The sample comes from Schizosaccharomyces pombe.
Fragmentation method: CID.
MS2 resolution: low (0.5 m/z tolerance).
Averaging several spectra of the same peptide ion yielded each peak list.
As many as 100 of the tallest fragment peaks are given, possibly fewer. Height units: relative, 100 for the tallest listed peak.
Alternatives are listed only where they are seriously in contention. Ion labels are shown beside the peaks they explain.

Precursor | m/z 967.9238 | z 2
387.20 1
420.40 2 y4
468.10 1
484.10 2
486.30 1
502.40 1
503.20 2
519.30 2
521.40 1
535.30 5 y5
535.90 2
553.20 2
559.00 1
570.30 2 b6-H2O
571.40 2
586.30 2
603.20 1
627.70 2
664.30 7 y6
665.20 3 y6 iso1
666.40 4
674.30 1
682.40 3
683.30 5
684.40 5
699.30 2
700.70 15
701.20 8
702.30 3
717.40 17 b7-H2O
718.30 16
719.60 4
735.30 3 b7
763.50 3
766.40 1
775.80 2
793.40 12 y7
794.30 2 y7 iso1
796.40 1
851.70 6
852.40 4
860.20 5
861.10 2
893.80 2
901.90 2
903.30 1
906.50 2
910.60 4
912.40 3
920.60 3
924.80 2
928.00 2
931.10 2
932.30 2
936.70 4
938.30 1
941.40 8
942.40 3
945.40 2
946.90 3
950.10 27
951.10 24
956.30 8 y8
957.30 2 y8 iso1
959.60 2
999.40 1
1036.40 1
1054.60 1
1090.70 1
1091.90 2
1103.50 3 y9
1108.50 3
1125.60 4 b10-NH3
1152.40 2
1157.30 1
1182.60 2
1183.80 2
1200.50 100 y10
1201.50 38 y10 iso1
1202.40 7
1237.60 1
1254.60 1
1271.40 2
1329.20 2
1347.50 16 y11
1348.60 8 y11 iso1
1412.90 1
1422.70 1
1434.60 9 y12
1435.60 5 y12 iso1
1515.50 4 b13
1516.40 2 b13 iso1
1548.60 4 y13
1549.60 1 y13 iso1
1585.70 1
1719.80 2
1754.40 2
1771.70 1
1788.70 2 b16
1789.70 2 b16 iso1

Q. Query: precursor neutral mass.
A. 1933.833 Da, where the mass equals 2 times (m/z − 1.00728).

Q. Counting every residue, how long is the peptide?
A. Residue count: 17.

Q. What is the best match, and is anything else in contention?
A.
#1 NTGNNSFPFYEEDSSVK | very high

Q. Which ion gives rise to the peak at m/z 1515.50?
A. m/z 1515.50 is labelled b13, which refers to the first 13 residues (NTGNNSFPFYEED), charge 1+.

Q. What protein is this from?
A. Uncharacterized protein C19G7.18c (SPBC19G7.18c, Q7Z995), residues 186 to 202.